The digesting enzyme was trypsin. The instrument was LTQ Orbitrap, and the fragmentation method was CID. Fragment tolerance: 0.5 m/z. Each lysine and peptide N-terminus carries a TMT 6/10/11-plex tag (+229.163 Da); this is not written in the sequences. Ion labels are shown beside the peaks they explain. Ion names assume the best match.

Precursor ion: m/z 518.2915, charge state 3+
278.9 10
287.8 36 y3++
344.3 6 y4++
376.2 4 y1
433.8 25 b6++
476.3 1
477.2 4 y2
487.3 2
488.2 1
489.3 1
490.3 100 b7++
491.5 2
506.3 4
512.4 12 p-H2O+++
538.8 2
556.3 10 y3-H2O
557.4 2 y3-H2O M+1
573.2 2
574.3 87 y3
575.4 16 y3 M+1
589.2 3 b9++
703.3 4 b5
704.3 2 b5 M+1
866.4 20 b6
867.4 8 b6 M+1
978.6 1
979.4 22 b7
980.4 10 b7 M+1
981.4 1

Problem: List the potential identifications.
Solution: DDTAAYLPTK
Conf.: very high, 99%
Lower-ranked matches: nothing close

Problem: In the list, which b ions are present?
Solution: b5, b6, b7 and b9.

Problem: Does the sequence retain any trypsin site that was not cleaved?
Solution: No missed cleavages.

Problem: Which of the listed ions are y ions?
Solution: y1, y2, y3 and y4.

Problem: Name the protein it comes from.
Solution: HEAT repeat-containing protein 5B (HEATR5B, Q9P2D3), residues 103 to 112.